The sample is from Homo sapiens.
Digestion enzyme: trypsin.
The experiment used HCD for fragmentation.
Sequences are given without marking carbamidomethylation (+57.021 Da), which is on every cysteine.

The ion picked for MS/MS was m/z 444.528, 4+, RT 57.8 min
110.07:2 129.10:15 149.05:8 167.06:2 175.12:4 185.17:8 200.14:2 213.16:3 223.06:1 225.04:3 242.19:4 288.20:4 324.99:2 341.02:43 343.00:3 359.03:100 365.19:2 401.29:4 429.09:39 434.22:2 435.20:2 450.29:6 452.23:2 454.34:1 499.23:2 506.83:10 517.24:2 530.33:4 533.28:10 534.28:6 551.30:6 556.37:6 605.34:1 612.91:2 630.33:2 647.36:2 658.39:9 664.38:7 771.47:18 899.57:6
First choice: NLHSVLVIKLQELIR
How sure: 99%
Next best: none found
Molecular formula: C81H143N23O21 | Calculated monoisotopic mass: 1774.0829 Da | Matched intensity: 31% | Organism: Homo sapiens | Measured neutral mass: 1774.083 Da | Order not shown by the fragments: N1-H3
Explained peaks:
m/z 110.07: Imm-H
m/z 175.12: y_1
m/z 200.14: a_2
m/z 288.20: y_2
m/z 365.19: b_3
m/z 401.29: y_3
m/z 434.22: b_4-18
m/z 435.20: b_4-17
m/z 450.29: y_7^2
m/z 452.23: b_4
m/z 454.34: int. LVIK
m/z 506.83: y_8^2
m/z 530.33: y_4
m/z 533.28: b_5-18
m/z 551.30: b_5
m/z 556.37: y_9^2
m/z 612.91: y_10^2
m/z 647.36: b_6-17
m/z 658.39: y_5
m/z 664.38: b_6
m/z 771.47: y_6
m/z 899.57: y_7